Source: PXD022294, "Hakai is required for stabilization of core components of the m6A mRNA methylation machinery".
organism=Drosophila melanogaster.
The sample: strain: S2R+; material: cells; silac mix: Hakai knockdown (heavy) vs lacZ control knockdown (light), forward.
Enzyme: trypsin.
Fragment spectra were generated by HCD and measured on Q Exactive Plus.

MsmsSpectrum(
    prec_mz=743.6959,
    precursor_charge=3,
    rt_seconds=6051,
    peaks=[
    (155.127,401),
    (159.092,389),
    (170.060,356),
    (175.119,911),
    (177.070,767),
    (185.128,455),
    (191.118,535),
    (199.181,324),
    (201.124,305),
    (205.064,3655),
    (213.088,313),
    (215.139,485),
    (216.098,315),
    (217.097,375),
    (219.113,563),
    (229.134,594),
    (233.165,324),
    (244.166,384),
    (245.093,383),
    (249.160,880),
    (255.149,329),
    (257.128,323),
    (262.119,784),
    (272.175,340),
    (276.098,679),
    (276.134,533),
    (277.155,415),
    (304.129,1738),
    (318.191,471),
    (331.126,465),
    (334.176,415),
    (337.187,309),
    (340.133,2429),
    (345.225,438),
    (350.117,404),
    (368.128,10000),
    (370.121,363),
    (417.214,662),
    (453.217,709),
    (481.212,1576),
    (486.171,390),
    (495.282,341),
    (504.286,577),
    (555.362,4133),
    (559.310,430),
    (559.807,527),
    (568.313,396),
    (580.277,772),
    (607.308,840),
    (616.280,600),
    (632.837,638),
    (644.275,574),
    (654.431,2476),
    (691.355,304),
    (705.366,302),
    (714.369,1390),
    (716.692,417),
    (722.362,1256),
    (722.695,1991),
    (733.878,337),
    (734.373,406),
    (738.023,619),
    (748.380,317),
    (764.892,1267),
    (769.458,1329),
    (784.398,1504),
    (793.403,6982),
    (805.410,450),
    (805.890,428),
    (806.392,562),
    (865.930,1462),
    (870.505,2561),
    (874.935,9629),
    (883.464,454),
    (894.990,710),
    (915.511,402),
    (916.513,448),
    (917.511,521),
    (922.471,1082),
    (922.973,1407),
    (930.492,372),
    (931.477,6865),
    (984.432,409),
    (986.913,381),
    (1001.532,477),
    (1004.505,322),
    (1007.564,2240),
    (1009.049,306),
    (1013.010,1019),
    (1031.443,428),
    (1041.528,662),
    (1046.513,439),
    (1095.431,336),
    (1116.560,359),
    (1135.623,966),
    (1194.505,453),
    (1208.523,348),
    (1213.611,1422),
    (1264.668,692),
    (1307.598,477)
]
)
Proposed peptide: M[+15.9949]GYLYGTYEQHTDVPLGIR - confident
Molecular formula: C100H149N25O31S | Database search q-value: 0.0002 | From protein: Nuclear protein localization protein 4 homolog (Npl4, Q9VBP9) | Location: 283-301 | Measured neutral mass: 2228.066 Da | Residues whose order the peaks leave open: P15-L16, G17-I18
Interpreted peaks:
175.119 → y1
177.070 → a2
205.064 → b2
249.160 → int YL-CO
277.155 → int YL
304.129 → b3-CH4SO
334.176 → int GYL
340.133 → a3
345.225 → y3
350.117 → b3-H2O
368.128 → b3
417.214 → b4-CH4SO
453.217 → a4
481.212 → b4
495.282 → y9-H2O++
504.286 → y9++
555.362 → y5
559.310 → y10-H2O++
559.807 → y10-NH3++
568.313 → y10++
580.277 → b5-CH4SO
616.280 → a5
632.837 → y11++
644.275 → b5
654.431 → y6
705.366 → y12-H2O++
714.369 → y12++
722.362 → parent-CH4SO+++
722.695 → parent-CH4SO+++ isotope
738.023 → parent-NH3+++
764.892 → y13++
769.458 → y7
784.398 → y14-H2O++
793.403 → y14++
865.930 → y15-H2O++
870.505 → y8
874.935 → y15++
922.471 → y16-H2O++
922.973 → y16-H2O++ isotope
931.477 → y16++
1004.505 → y17-NH3++
1007.564 → y9
1013.010 → y17++
1041.528 → y18++
1135.623 → y10
1264.668 → y11